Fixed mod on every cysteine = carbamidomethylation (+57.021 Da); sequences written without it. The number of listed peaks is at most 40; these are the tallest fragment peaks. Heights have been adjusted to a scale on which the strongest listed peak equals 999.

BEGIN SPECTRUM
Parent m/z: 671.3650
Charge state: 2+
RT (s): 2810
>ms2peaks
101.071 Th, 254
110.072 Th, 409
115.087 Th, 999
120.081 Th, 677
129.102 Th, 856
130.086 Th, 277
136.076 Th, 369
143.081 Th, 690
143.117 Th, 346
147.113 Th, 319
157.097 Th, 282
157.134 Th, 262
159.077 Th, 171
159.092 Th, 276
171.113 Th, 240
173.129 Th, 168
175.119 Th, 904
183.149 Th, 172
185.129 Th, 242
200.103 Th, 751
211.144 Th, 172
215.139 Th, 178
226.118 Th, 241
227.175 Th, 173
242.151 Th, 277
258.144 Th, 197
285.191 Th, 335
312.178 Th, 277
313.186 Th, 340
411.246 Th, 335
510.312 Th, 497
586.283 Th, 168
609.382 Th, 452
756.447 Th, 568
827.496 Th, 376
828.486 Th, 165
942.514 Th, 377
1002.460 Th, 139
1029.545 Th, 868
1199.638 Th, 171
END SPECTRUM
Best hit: [+43.0058]-VGLSDAFVVVHR
Est. probability: 99%
Chemical formula: C60H96N18O17
Error: -3.5 ppm
Bond coverage: 10 of 11
Stretches of unproven order: D5-A6
Interpreted peaks: [(175.12, "y1 +R"), (312.18, "y2 +H"), (411.25, "y3 +V"), (510.31, "y4 +V"), (609.38, "y5 +V"), (756.45, "y6 +F"), (942.51, "y8 +DA"), (1029.55, "y9 +S"), (143.08, "b1 +[+43.0058]-V"), (200.10, "b2 +G"), (313.19, "b3 +L"), (586.28, "b6 +SDA"), (115.09, "a1"), (285.19, "a3"), (143.12, "internal GL-CO"), (171.11, "internal GL"), (258.14, "internal GLS"), (110.07, "H immonium"), (120.08, "F immonium")]

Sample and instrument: Derived from Homo sapiens. Protein digestion was performed with trypsin. Fragmentation: HCD.